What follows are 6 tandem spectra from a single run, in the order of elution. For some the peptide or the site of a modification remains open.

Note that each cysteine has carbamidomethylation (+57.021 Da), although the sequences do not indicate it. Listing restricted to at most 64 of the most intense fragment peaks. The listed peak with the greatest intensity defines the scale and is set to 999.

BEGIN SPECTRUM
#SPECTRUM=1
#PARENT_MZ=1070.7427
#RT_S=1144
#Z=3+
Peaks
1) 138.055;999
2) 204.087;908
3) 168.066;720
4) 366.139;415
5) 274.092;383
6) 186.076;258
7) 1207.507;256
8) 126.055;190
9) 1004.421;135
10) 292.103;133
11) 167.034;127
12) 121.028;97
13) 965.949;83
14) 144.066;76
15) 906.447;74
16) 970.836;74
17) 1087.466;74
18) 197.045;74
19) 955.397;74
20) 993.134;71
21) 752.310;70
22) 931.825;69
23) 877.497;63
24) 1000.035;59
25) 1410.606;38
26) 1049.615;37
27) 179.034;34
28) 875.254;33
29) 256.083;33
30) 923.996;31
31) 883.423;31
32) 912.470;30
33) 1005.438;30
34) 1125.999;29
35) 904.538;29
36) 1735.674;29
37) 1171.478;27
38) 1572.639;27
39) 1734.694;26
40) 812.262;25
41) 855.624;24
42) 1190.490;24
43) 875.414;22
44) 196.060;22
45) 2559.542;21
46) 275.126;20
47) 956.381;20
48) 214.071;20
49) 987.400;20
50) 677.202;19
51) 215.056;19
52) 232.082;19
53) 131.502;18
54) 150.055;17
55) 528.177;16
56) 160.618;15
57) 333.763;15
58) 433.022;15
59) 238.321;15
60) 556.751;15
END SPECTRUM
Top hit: not identified
Measured neutral mass: 3209.206 Da

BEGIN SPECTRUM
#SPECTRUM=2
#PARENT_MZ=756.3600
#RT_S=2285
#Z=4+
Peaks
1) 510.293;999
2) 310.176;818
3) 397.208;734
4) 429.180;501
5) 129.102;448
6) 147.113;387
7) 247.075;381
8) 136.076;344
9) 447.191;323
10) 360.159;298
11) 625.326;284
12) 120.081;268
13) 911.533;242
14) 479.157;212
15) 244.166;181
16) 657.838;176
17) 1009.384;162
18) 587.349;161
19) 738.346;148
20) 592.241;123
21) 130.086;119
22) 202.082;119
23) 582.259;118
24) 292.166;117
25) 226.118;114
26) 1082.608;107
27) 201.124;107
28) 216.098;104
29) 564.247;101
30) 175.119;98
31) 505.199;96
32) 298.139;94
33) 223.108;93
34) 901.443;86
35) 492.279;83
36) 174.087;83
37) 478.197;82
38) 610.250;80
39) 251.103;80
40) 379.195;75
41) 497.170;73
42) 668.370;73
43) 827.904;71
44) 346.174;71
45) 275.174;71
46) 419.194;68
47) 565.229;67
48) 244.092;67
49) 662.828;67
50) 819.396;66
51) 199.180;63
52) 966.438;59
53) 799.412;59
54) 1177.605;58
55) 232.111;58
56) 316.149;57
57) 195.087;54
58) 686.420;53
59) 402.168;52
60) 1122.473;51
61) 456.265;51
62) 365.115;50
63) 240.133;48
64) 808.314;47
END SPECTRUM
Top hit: not identified
Measured neutral mass: 3021.411 Da

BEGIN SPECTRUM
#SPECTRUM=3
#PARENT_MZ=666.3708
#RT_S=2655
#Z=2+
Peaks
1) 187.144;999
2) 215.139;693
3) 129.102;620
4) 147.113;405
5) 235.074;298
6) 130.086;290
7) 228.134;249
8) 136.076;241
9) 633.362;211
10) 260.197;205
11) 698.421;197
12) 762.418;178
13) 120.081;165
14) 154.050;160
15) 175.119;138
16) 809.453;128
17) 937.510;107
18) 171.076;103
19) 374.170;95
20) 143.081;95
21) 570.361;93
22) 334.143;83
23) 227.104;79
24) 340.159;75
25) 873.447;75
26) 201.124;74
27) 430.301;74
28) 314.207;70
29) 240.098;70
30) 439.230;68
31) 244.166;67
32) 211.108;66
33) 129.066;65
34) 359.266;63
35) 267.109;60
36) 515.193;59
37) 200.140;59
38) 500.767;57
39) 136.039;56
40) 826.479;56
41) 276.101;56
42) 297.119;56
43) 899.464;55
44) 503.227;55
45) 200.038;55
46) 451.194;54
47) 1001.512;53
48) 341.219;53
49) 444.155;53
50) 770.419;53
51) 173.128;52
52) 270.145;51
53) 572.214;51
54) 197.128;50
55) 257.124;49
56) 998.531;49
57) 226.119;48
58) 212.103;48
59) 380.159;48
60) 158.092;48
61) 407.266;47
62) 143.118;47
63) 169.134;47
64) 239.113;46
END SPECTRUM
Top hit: TIVQQGAGM(+15.99)AVLK
Conf.: very likely, 95%
Precursor mass error: -0.6 ppm | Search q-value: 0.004 | Taxon: Treponema denticola | Measured neutral mass: 1330.727 Da
What each peak is: 129.10 = y1-H2O, 130.09 = y1-NH3, 147.11 = y1, 187.14 = a2, 197.13 = b2-H2O, 215.14 = b2, 257.12 = internal QGA, 260.20 = y2, 276.10 = internal AGM(+15.99), 314.21 = b3, 341.22 = internal IVQ, 359.27 = y3, 430.30 = y4, 570.36 = y6-CH4SO, 698.42 = y8-CH4SO, 762.42 = y8, 826.48 = y9-CH4SO, 873.45 = y9-NH3, 1001.51 = y10-NH3

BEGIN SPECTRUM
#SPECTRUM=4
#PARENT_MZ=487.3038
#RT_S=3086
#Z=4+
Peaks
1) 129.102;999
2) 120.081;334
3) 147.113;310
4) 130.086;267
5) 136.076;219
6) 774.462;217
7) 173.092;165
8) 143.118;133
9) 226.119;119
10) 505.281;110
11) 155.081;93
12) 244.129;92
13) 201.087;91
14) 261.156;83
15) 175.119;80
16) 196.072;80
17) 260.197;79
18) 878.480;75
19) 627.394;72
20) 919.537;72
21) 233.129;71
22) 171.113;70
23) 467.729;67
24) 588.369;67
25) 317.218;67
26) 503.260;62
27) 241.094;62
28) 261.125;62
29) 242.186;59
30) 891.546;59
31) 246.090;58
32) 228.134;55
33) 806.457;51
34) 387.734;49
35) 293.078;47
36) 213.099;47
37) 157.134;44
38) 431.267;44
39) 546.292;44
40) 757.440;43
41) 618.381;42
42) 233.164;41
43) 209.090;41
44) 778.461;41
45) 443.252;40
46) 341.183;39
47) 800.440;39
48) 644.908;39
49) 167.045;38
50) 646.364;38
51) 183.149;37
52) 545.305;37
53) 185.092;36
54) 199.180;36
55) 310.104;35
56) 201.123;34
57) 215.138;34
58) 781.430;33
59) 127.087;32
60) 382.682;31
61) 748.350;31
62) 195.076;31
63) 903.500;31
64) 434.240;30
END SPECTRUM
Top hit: LKKPENLRPVLINGLNK
Conf.: very likely, 90%
Precursor mass error: +1.2 ppm | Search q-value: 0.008 | Taxon: Treponema denticola | Measured neutral mass: 1945.186 Da
What each peak is: 129.10 = y1-H2O, 130.09 = y1-NH3, 147.11 = y1, 242.19 = b2, 244.13 = y2-NH3, 261.16 = y2, 431.27 = y4, 545.31 = y5, 588.37 = b10^2, 644.91 = b11^2, 778.46 = b14-NH3^2, 891.55 = b16-H2O^2

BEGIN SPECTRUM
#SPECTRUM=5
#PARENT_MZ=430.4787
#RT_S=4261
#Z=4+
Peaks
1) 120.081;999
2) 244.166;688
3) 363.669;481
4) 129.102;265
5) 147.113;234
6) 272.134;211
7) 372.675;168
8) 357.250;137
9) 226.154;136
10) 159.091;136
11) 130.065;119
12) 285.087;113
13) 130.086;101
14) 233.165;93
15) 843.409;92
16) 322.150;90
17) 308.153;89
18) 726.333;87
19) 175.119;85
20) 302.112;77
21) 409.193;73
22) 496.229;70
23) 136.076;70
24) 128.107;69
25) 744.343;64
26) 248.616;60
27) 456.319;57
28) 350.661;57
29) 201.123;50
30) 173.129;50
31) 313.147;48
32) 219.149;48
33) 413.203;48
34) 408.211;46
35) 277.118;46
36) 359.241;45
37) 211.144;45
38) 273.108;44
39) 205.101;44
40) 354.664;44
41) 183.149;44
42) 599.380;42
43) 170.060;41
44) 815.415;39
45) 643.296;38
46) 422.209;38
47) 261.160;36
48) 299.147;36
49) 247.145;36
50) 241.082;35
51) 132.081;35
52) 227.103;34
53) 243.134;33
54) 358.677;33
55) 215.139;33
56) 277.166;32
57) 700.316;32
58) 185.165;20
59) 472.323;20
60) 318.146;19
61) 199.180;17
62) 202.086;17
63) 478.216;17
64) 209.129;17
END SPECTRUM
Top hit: no peptide assigned
Measured neutral mass: 1717.886 Da

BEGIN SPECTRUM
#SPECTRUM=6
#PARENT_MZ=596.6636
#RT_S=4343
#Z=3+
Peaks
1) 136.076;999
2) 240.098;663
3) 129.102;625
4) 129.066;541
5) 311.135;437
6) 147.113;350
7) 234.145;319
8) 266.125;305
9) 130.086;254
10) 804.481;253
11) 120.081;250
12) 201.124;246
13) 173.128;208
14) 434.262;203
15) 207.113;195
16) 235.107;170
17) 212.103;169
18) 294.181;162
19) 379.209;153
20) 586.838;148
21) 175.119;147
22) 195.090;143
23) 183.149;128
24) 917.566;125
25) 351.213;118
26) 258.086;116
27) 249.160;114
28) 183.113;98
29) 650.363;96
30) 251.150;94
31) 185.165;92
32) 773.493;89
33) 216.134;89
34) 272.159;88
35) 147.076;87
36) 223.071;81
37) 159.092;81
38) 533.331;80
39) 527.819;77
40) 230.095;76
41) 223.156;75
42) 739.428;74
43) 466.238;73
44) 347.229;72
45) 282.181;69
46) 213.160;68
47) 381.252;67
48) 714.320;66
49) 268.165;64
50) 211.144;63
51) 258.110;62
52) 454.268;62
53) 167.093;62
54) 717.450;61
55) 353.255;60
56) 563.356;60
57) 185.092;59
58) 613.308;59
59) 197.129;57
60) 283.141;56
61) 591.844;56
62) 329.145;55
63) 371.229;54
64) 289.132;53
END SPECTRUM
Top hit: not identified
Measured neutral mass: 1786.969 Da

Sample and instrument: The biological material was derived from Treponema denticola ATCC 35405. Conditions of this sample: strain: ATCC 35405. For digestion, trypsin was used. For these measurements the instrument was Q Exactive.